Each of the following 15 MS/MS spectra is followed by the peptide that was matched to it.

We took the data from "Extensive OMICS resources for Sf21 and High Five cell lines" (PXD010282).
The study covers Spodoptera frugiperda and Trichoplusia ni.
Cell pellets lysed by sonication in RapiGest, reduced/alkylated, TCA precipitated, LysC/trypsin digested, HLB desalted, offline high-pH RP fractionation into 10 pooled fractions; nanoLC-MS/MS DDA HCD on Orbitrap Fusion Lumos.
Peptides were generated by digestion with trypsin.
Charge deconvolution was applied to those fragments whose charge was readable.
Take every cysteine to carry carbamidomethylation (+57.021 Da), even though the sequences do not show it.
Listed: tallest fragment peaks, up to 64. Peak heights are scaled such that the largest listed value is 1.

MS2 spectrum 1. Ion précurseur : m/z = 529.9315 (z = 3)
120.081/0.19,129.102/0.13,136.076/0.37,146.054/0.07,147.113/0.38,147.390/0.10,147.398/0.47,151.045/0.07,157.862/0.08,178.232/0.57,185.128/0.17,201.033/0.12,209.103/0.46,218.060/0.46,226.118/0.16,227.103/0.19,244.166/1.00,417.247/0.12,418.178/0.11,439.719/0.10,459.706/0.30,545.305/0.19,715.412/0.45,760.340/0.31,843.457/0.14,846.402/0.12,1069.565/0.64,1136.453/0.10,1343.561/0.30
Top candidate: GCVTTPEQGLQAAQK
How sure: very high
Neutral mass: 1586.773 Da
Order not fixed by the main ion series: G1-C2, V3-T4, P6-Q8, G9-L10, A12-Q14
Peak annotations: y1-H2O (129.102) | y1 (147.113) | b2 (218.060) | y4 (417.247) | b4 (418.178) | y5 (545.305) | y7 (715.412) | y10 (1069.565)

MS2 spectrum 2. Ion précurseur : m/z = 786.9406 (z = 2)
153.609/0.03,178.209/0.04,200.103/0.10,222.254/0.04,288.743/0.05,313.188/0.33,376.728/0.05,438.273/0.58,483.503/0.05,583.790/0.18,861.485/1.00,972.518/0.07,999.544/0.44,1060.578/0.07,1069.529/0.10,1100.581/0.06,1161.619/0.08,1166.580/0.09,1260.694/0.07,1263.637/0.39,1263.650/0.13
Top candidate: QALVTAQPPAASPPPK
How sure: high
Neutral mass: 1571.867 Da
Order not fixed by the main ion series: Q1-A2, A6-Q7, P8-S12, P13-K16
Peak annotations: b2 (200.103) | b3 (313.188) | y4 (438.273) | y9 (861.485) | y10-NH3 (972.518) | y11 (1060.578) | y12 (1161.619) | y13 (1260.694)

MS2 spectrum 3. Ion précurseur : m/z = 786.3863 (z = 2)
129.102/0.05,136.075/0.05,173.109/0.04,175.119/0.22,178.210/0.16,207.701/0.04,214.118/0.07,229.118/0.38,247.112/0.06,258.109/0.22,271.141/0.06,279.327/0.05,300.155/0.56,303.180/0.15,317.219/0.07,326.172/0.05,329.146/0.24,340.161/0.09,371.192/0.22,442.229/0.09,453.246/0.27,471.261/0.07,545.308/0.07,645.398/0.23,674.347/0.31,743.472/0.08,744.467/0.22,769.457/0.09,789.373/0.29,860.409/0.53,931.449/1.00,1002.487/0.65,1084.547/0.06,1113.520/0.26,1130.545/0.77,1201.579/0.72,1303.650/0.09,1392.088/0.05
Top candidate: LDAAAQAAADELEQR
How sure: very high
Neutral mass: 1570.758 Da
Order not fixed by the main ion series: L1-D2, L12-E13
Peak annotations: y1 (175.119) | internal-AAA (214.118) | b2 (229.118) | internal-EQ (258.109) | internal-AAQ (271.141) | b3 (300.155) | y2 (303.180) | internal-DAAA (329.146) | b4 (371.192) | b5 (442.229) | y4 (545.308) | y5 (674.347) | y6 (789.373) | y7 (860.409) | y8 (931.449) | y9 (1002.487) | y10-NH3 (1113.520) | y10 (1130.545) | y11 (1201.579)

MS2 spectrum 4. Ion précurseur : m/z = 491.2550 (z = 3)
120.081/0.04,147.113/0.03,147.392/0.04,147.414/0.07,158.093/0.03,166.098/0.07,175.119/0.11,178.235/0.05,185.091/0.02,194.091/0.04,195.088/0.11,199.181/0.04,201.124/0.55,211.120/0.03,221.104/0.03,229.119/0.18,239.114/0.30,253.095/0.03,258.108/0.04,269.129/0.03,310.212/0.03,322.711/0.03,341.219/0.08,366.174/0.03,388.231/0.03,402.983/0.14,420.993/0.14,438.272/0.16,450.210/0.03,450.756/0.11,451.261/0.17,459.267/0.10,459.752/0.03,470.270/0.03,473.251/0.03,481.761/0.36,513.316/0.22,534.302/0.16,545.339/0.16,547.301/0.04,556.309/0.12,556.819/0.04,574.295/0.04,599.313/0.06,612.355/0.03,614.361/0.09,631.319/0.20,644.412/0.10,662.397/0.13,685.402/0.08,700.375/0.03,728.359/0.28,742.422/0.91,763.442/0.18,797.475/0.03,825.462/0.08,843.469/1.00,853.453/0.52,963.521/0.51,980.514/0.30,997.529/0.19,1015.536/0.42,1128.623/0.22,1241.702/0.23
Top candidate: RELAEELGDAAAAR
How sure: high
Neutral mass: 1470.743 Da
Order not fixed by the main ion series: R1-A4
Peak annotations: y1-NH3 (158.093) | y1 (175.119) | y4 (388.231) | y5 (459.267) | b4 (470.270) | y6 (574.295) | b5 (599.313) | y7 (631.319) | b6 (728.359)

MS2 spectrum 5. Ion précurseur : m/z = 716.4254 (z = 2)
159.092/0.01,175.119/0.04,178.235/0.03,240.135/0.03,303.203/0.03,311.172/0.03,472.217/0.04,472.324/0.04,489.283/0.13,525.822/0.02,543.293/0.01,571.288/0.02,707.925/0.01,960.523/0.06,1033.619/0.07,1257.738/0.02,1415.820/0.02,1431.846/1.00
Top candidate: APAAAPPLRDALLR
How sure: high
Neutral mass: 1430.836 Da
Order not fixed by the main ion series: A1-A3, P6-D10, A11-L13
Peak annotations: y1 (175.119) | b3 (240.135) | b4 (311.172) | y4 (472.324) | y9²⁺ (525.822) | b10 (960.523) | y9-NH3 (1033.619) | b13 (1257.738) | p (1431.846)

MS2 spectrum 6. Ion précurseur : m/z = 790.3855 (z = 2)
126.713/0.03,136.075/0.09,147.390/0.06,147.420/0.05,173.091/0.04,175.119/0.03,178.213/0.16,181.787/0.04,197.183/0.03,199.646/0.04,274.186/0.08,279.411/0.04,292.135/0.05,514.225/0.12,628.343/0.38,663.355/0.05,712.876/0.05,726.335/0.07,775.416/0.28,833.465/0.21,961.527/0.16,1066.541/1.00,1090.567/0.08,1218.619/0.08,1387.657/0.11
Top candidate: VGQNDPGHFPQEVR
How sure: high
Neutral mass: 1578.756 Da
Order not fixed by the main ion series: V1-D5, P6-H8, P10-E12
Peak annotations: y1 (175.119) | y2 (274.186) | b5 (514.225) | y5 (628.343) | y6 (775.416) | y9 (1066.541) | b13-H2O (1387.657)

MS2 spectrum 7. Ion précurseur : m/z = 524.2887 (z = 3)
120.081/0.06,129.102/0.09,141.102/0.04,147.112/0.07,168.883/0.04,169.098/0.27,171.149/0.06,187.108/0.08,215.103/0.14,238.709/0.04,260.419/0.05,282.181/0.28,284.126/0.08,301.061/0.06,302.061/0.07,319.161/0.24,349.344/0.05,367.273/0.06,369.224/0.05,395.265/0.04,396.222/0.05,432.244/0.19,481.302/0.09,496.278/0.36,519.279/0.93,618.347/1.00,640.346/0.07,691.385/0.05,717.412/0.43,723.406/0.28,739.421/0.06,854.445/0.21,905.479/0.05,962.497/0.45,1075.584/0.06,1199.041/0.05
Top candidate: VDPALIGGMVVSIGDK
How sure: very high
Neutral mass: 1569.844 Da
Order not fixed by the main ion series: V1-D2, P3-L5, G14-D15
Peak annotations: y1-H2O (129.102) | internal-PA-CO (141.102) | y1 (147.112) | internal-PA (169.098) | a2 (187.108) | b2 (215.103) | internal-PAL (282.181) | internal-DPA (284.126) | y3 (319.161) | internal-PALI (395.265) | y4 (432.244) | b5 (496.278) | y5 (519.279) | y6 (618.347) | y7 (717.412) | b8 (723.406) | b9 (854.445) | y9 (905.479) | y10 (962.497) | y11 (1075.584)

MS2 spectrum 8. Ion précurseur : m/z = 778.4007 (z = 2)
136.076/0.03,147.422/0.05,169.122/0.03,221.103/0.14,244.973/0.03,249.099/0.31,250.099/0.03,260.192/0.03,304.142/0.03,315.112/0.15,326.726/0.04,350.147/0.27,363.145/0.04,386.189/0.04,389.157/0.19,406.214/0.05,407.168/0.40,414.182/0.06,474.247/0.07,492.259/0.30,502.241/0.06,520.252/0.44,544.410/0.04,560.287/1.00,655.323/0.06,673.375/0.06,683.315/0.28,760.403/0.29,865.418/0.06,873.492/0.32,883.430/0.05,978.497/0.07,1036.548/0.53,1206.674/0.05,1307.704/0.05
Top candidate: [-17.0265]-QHTGLYLSLPGCVK
How sure: very high
Neutral mass: 1554.787 Da
Order not fixed by the main ion series: Q1-H2, P10-G11, C12-K14
Peak annotations: imm(Y) (136.076) | a2 (221.103) | b2 (249.099) | internal-PGC (315.112) | b3 (350.147) | b4-H2O (389.157) | y3 (406.214) | b4 (407.168) | internal-PGCV (414.182) | a5 (492.259) | b5-H2O (502.241) | b5 (520.252) | y5 (560.287) | a6 (655.323) | y6 (673.375) | b6 (683.315) | y7 (760.403) | b8-H2O (865.418) | y8 (873.492) | b8 (883.430) | b9-H2O (978.497) | y9 (1036.548) | y12 (1307.704)

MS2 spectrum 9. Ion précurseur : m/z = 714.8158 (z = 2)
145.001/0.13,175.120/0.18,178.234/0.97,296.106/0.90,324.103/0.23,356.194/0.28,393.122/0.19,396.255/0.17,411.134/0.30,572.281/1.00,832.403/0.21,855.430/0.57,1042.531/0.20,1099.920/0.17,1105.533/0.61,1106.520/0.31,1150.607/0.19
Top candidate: CYSVSM[+15.9949]LPGNER
How sure: high
Neutral mass: 1427.617 Da
Order not fixed by the main ion series: C1-Y2, V4-S5, M6-L7, P8-E11
Peak annotations: y1 (175.120) | a2 (296.106) | b2 (324.103) | b3-H2O (393.122) | b3 (411.134) | y5 (572.281) | y7 (832.403) | y8-CH4SO (855.430) | y10 (1105.533)

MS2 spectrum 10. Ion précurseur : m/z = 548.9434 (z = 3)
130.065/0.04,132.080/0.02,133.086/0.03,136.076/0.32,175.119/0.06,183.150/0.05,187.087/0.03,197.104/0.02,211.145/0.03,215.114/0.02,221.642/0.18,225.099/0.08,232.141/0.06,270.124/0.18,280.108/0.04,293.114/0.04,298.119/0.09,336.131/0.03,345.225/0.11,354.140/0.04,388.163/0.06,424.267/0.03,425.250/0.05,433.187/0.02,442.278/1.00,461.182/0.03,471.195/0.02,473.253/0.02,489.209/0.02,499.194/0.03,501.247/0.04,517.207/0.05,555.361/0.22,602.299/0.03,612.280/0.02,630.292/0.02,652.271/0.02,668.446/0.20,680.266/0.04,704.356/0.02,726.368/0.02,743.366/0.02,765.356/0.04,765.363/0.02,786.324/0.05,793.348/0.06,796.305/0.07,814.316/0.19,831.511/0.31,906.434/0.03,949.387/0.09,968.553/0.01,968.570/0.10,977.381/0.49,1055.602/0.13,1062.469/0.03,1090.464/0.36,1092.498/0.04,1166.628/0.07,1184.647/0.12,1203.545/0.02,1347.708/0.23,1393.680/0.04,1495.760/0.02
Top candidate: [-17.0265]-QWYESHYLLPLGR
How sure: very high
Neutral mass: 1643.808 Da
Order not fixed by the main ion series: Q1-W2
Peak annotations: imm(Y) (136.076) | y1 (175.119) | internal-LP-CO (183.150) | internal-SH-CO (197.104) | internal-LP (211.145) | y2-NH3 (215.114) | y4²⁺ (221.642) | internal-SH (225.099) | y2 (232.141) | a2 (270.124) | b2-H2O (280.108) | internal-YE (293.114) | b2 (298.119) | internal-ESH-H2O (336.131) | y3 (345.225) | internal-ESH (354.140) | internal-SHY (388.163) | y4-H2O (424.267) | y4-NH3 (425.250) | a3 (433.187) | y4 (442.278) | b3 (461.182) | internal-SHYL (501.247) | internal-YESH (517.207) | y5 (555.361) | y6 (668.446) | a6 (786.324) | b6-H2O (796.305) | b6 (814.316) | y7 (831.511) | a7 (949.387) | y8 (968.570) | b7 (977.381) | y9 (1055.602) | a8 (1062.469) | b8 (1090.464) | y10-H2O (1166.628) | y10 (1184.647) | b9 (1203.545) | y11 (1347.708)

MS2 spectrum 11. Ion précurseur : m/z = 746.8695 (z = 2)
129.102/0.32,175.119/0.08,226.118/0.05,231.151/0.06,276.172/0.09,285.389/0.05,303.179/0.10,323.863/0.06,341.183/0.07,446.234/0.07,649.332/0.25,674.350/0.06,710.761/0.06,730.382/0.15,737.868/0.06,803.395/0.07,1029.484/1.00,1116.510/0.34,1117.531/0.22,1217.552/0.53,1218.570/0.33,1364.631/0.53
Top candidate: KFTSPEELEEQR
How sure: very high
Neutral mass: 1491.724 Da
Order not fixed by the main ion series: P5-E6, L8-E10
Peak annotations: y1 (175.119) | b2 (276.172) | y2 (303.179) | b4-H2O (446.234) | y5 (674.350) | p-H2O²⁺ (737.868) | y6 (803.395) | y8 (1029.484) | y9 (1116.510) | y10 (1217.552) | y11 (1364.631)

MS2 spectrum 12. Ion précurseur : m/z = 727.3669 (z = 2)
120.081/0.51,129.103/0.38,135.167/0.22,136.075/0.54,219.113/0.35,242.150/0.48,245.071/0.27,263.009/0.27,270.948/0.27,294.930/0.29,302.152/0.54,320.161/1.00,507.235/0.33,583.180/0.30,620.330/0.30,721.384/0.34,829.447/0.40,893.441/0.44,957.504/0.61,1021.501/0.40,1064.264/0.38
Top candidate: AFTLQCLLAM[+15.9949]NR
How sure: very high
Neutral mass: 1452.719 Da
Order not fixed by the main ion series: A1-F2, C6-L7, A9-R12
Peak annotations: imm(F) (120.081) | b2 (219.113) | internal-LQ (242.150) | b3-H2O (302.152) | b3 (320.161) | y4 (507.235) | y5 (620.330) | y7 (893.441) | y8-CH4SO (957.504) | y8 (1021.501)

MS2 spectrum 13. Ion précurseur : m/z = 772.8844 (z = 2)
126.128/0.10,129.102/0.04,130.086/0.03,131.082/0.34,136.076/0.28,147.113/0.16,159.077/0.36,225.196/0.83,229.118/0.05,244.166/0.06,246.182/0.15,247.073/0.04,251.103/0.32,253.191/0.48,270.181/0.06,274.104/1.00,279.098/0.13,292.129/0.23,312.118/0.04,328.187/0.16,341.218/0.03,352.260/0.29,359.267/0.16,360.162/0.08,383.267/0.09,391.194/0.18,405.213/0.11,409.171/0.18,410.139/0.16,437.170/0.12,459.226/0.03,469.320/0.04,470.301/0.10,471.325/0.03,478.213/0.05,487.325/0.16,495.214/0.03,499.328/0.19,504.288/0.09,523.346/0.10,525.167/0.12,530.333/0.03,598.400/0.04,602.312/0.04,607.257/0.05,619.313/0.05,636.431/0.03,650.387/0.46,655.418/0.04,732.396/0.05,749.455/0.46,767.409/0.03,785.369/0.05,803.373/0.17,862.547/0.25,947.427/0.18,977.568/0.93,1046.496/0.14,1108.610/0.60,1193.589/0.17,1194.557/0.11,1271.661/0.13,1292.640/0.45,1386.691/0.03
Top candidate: SADYMDIVYQIVK
How sure: very high
Neutral mass: 1543.754 Da
Order not fixed by the main ion series: S1-A2
Peak annotations: y1-H2O (129.102) | y1-NH3 (130.086) | a2 (131.082) | imm(Y) (136.076) | y1 (147.113) | b2 (159.077) | internal-DI (229.118) | y2 (246.182) | internal-MD (247.073) | internal-DY-CO (251.103) | b3 (274.104) | internal-DY (279.098) | internal-YQ (292.129) | internal-DIV (328.187) | internal-QIV (341.218) | y3 (359.267) | internal-MDI (360.162) | internal-YQI (405.213) | a4 (409.171) | internal-DYM (410.139) | b4 (437.170) | internal-MDIV (459.226) | y4-NH3 (470.301) | y4 (487.325) | internal-DYMD (525.167) | y5 (650.387) | y6 (749.455) | y7 (862.547) | y8 (977.568) | y9 (1108.610) | y10 (1271.661) | y11 (1386.691)

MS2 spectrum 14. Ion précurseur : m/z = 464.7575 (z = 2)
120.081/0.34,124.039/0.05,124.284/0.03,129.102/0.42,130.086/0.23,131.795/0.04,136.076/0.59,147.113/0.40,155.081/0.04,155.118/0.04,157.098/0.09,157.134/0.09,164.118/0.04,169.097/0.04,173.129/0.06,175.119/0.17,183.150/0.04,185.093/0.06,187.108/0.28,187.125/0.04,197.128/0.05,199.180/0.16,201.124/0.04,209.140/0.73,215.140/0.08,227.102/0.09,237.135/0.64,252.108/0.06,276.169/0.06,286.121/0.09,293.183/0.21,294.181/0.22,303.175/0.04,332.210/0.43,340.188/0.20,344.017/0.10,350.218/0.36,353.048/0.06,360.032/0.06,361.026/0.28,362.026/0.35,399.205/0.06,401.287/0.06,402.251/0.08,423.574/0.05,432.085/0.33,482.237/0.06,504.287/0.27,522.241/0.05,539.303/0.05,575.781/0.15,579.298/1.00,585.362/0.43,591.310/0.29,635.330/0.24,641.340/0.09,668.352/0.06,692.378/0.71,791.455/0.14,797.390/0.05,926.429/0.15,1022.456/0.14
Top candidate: HVIPGMFK
How sure: very high
Neutral mass: 927.500 Da
Order not fixed by the main ion series: none
Peak annotations: imm(F) (120.081) | y1-H2O (129.102) | y1-NH3 (130.086) | y1 (147.113) | internal-PG (155.081) | a2 (209.140) | b2 (237.135) | y2-H2O (276.169) | internal-PGM (286.121) | y2 (294.181) | b3-H2O (332.210) | b3 (350.218) | internal-IPGM (399.205) | y4 (482.237) | b5 (504.287) | y5 (579.298) | b6 (635.330) | y6 (692.378) | y7 (791.455)

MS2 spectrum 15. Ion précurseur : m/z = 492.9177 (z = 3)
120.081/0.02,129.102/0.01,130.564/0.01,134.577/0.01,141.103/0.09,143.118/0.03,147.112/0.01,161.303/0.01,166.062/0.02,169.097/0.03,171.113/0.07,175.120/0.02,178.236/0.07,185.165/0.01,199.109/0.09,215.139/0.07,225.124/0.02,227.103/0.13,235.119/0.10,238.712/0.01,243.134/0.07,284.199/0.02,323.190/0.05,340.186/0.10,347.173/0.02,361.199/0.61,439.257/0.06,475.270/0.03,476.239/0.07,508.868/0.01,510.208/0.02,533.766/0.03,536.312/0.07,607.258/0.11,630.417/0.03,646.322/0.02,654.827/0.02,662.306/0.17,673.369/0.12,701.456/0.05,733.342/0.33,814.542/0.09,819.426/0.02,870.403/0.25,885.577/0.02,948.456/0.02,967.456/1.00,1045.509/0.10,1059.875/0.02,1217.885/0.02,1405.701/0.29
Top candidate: APELVPHAWDWR
How sure: very high
Neutral mass: 1475.731 Da
Order not fixed by the main ion series: E3-L4, W9-D10
Peak annotations: a2 (141.103) | b2 (169.097) | y1 (175.120) | internal-PE-CO (199.109) | internal-EL-CO (215.139) | internal-EL-H2O (225.124) | internal-PE (227.103) | internal-PH (235.119) | internal-EL (243.134) | internal-PEL (340.186) | y2 (361.199) | internal-PELV (439.257) | internal-HAWD (510.208) | y8²⁺ (533.766) | internal-PELVP (536.312) | y10-NH3²⁺ (646.322) | y10²⁺ (654.827) | y4 (662.306) | internal-PELVPH (673.369) | y5 (733.342) | y6 (870.403) | y7 (967.456) | y11 (1405.701)